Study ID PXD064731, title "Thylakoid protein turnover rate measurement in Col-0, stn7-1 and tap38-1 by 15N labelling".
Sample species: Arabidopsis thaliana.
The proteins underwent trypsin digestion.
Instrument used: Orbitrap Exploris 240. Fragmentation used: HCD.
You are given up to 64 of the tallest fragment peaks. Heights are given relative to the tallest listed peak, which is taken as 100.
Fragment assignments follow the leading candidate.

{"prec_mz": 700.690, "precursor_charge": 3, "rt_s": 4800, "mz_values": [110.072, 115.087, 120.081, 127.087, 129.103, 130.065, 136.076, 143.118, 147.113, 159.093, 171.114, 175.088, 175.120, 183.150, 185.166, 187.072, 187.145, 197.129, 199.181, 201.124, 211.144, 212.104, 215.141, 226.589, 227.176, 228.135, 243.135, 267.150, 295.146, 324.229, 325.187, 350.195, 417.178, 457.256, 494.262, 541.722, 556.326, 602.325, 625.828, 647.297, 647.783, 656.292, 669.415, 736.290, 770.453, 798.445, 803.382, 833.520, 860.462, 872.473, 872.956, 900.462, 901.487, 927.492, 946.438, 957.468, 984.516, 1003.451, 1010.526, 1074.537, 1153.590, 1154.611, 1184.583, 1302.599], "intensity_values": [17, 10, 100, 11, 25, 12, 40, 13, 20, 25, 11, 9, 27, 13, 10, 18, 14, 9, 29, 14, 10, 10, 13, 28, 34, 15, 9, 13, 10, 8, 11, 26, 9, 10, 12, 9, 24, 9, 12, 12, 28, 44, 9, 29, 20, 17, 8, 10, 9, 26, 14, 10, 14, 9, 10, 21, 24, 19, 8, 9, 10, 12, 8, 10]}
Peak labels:
120.081 → immonium F
127.087 → a2
175.120 → y1
228.135 → int. GLG
350.195 → y6^2
417.178 → b4
602.325 → y5
736.290 → b7
798.445 → y7
927.492 → y8
946.438 → b9
984.516 → y9
1003.451 → b10
1154.611 → y11
1302.599 → b13
Interpretation: PGDFGFDPLGLGEVPANLER
Confidence in the match: 0.99
Modified residues: none | Share of listed intensity explained: 30% | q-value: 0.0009 | From protein: Chlorophyll a-b binding protein 6, chloroplastic (LHCA1, Q01667) | Position in protein: 63-82 | Species: Arabidopsis thaliana | Neutral mass: 2099.048 Da | Cleavage: one end was not made by the enzyme